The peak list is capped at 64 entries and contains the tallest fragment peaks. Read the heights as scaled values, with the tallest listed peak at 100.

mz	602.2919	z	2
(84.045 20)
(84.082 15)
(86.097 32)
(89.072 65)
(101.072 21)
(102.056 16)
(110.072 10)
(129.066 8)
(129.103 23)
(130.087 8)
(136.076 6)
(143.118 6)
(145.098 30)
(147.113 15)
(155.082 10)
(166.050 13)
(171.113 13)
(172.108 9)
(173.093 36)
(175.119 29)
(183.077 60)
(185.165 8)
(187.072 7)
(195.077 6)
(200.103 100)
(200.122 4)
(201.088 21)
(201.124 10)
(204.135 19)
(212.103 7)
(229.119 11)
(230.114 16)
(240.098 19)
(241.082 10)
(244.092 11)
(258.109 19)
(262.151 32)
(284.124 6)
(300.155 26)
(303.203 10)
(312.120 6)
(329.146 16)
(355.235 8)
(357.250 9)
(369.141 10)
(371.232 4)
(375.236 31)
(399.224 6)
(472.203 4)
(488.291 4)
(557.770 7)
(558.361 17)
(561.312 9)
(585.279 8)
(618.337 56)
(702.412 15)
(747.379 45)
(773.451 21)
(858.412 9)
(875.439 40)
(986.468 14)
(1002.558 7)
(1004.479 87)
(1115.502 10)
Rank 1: AQEQEGWLSR, very strong
Molecular formula: C51H78N16O18
Precursor error: +1.0 ppm
Share of listed intensity explained: 58%
Bond coverage: 8 of 9
Measured neutral mass: 1202.569 Da
Ions assigned: {"84.045": "immonium E-H2O", "86.097": "immonium L/I", "101.072": "immonium Q", "102.056": "immonium E", "172.108": "a2", "175.119": "y1", "183.077": "b2-NH3", "187.072": "int. EG", "200.103": "b2", "201.124": "int. LS", "230.114": "int. QE-CO", "240.098": "int. QE-H2O", "258.109": "int. QE", "262.151": "y2", "312.120": "b3-NH3", "329.146": "b3", "375.236": "y3", "557.770": "y9-H2O 2+", "561.312": "y4", "618.337": "y5", "747.379": "y6", "858.412": "y7-NH3", "875.439": "y7", "986.468": "y8-H2O", "1004.479": "y8"}

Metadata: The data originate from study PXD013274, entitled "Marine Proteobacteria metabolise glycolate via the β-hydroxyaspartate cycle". The sample analysed here came from Paracoccus denitrificans PD1222. Sample details: strain: PD1222; material: cells; time: mid-exponential phase; extract: SDS lysate, tryptic peptides (SP3). Proteins were proteolysed with trypsin. The spectra were recorded on Q Exactive.